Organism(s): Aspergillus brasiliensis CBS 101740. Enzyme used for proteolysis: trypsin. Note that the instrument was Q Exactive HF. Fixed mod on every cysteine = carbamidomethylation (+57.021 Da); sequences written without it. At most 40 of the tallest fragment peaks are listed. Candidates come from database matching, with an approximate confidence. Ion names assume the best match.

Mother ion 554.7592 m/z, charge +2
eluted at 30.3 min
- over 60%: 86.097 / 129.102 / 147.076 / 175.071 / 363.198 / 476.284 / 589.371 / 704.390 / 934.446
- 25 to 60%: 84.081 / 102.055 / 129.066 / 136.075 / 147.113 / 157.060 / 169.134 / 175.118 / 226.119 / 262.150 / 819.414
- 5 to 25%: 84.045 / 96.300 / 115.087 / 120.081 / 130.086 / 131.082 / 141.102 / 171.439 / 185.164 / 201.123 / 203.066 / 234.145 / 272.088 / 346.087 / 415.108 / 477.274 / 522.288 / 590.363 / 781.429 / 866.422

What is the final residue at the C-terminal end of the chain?
Arginine, symbol R.

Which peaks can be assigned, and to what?
175.118 -> y1, 262.150 -> y2, 363.198 -> y3, 476.284 -> y4, 589.371 -> y5, 704.390 -> y6, 819.414 -> y7, 934.446 -> y8, 175.071 -> b2, 157.060 -> b2-H2O, 272.088 -> b3-H2O, 147.076 -> a2, 203.066 -> int SD, 346.087 -> int DDD, 86.097 -> Imm-L/I

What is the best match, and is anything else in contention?
SSDDDLLTSR
Estimated confidence: 99%

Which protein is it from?
General stress protein FMN-binding split barrel domain-containing protein (ASPBRDRAFT_28729, A0A1L9UP40), residues 52 to 61.

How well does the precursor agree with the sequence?
Theoretical m/z = 554.7595, thus error = -0.5 ppm.

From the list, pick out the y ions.
y1, y2, y3, y4, y5, y6, y7 and y8.

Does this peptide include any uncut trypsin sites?
Zero.